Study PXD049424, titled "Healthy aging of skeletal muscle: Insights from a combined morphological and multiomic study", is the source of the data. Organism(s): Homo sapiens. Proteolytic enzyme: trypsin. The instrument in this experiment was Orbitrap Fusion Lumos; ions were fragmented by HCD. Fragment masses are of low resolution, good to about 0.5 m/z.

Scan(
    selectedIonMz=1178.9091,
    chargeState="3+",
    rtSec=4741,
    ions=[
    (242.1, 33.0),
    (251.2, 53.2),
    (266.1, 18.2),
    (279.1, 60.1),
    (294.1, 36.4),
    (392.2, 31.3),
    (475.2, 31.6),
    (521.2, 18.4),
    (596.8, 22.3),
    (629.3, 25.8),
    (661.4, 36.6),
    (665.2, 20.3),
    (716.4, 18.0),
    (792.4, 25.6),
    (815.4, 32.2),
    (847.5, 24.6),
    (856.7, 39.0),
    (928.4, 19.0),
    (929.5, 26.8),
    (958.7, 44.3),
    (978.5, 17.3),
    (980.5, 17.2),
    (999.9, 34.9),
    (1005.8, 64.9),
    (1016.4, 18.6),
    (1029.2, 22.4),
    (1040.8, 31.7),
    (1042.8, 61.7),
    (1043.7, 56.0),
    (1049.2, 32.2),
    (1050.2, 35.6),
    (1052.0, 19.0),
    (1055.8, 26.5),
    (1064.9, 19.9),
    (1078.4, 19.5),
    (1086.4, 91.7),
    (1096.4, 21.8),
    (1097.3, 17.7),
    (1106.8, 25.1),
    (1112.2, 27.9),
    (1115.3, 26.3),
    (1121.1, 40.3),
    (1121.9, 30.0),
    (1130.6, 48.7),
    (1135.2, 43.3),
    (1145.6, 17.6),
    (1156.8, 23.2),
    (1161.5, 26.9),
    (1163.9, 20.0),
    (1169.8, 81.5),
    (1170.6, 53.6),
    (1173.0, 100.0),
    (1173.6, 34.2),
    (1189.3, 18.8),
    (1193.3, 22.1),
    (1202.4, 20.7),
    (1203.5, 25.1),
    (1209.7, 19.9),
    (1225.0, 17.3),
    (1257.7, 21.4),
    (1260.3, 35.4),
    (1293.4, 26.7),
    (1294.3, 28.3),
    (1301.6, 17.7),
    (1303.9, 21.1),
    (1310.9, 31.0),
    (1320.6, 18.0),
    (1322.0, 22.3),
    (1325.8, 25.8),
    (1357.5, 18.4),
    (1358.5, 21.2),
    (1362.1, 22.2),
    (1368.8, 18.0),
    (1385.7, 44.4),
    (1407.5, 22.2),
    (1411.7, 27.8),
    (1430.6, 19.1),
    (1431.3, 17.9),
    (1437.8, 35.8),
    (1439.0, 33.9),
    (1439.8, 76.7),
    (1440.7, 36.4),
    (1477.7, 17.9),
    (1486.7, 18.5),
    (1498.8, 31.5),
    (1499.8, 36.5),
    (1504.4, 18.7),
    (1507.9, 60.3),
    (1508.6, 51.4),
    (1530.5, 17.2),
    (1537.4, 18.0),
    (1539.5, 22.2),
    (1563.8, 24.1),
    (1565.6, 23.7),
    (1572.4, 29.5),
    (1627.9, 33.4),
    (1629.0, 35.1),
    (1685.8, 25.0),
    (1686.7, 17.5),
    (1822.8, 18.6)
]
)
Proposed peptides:
* MFLQHGC[Carbamidomethyl]NEILRPDMLTALYNSHMWSQIK selected as M+1	70%
* MFLQHGC[Carbamidomethyl]NEILRPDMLTALYN[Deamidated]SHMWSQIK	10%
Assigned peaks (top candidate):
251.2: a2
279.1: b2
392.2: b3
475.2: y4
661.4: y5
792.4: y6
847.5: b14-H2O^2
856.7: b14^2
929.5: y7
958.7: b24^3
978.5: b16^2
1005.8: y25^3
1016.4: y8
1029.2: b17^2
1055.8: b18-H2O^2
1064.9: b18^2
1096.4: y18^2
1112.2: b19-H2O^2
1121.1: b19^2
1130.6: y9
1135.2: y28^3
1173.0: p-H2O^3
1202.4: b20^2 or a10
1293.4: y10
1294.3: b22-H2O^2
1477.7: y12
1499.8: b12
1507.9: y25^2
1530.5: b25^2
1822.8: y15